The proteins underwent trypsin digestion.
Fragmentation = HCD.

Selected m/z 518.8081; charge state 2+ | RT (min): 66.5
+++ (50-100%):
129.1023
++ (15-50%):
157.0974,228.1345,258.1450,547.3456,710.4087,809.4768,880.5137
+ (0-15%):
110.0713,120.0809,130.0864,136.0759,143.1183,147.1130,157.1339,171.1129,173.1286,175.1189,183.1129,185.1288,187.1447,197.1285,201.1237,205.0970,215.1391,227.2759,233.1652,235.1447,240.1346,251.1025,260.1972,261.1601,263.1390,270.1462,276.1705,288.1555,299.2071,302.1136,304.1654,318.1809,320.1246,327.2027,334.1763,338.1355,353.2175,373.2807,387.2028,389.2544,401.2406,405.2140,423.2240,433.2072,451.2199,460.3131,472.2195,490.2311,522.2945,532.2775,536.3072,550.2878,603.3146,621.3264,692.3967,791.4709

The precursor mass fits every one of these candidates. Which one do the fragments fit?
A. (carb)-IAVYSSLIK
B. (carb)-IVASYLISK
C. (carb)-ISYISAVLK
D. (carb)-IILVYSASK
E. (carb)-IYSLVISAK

(carb)-IAVYSSLIK, candidate A. b and y ions that find a matching peak: 11 for A, 6 for B, 4 for C, 3 for D and 3 for E.

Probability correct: 85%
Peaks accounted for: 147.1130 [y1 +K], 260.1972 [y2 +I], 373.2807 [y3 +L], 460.3131 [y4 +S], 547.3456 [y5 +S], 710.4087 [y6 +Y], 809.4768 [y7 +V], 880.5137 [y8 +A], 157.0974 [b1 +(carb)-I], 228.1345 [b2 +A], 327.2027 [b3 +V], 130.0864 [y1-NH3], 692.3967 [y6-H2O], 791.4709 [y7-H2O], 129.1023 [a1], 299.2071 [a3], 143.1183 [int(AV-CO)], 171.1129 [int(AV)], 173.1286 [int(SL-CO)], 183.1129 [int(SL-H2O)], 201.1237 [int(SL)], 235.1447 [int(VY-CO)], 251.1025 [int(YS)], 263.1390 [int(VY)], 270.1462 [int(SSL-H2O)], 288.1555 [int(SSL)], 320.1246 [int(YSS-H2O)], 334.1763 [int(AVY)], 338.1355 [int(YSS)], 401.2406 [int(SSLI)], 451.2199 [int(YSSL)], 136.0759 [imm Y]